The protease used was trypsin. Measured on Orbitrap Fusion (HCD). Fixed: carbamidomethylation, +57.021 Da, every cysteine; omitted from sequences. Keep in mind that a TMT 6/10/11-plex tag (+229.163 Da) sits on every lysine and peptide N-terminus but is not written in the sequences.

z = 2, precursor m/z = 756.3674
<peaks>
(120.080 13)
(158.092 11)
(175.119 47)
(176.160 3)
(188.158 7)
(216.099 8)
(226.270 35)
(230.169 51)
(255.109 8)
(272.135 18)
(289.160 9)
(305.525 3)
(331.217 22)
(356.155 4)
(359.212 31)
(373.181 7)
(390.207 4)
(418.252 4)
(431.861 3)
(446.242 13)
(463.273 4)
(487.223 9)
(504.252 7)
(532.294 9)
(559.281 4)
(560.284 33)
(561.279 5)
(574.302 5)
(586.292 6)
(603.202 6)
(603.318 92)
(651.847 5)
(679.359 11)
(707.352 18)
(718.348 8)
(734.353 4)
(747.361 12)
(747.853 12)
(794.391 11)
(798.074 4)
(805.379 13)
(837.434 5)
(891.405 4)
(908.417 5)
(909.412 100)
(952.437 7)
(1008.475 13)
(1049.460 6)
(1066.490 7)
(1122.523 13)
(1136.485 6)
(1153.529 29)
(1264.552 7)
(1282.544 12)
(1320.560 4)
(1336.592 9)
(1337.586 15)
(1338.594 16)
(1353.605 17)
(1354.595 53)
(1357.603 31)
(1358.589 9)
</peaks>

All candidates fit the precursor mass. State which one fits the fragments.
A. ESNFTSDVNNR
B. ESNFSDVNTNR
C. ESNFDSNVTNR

Chosen: B (ESNFSDVNTNR). For the b and y ions, the match counts are 10 for A, 18 for B and 14 for C.

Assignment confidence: confident
Peak annotations: y1 175.119; y2 289.160; y3 390.207; y4 504.252; y5 603.318; y6 718.348; y7 805.379; y8 952.437; y9 1066.490; y10 1153.529; b1 359.212; b2 446.242; b3 560.284; b4 707.352; b5 794.391; b6 909.412; b7 1008.475; b8 1122.523; y1-17 158.092; y2-17 272.135; y3-17 373.181; y4-17 487.223; y5-17 586.292; y9-17 1049.460; y10-17 1136.485; b6-18 891.405; a1 331.217; a2 418.252; a3 532.294; a4 679.359; precursor-18(2+) 747.361; precursor-17(2+) 747.853; int. NT 216.099; immonium F 120.080; intact tag 230.169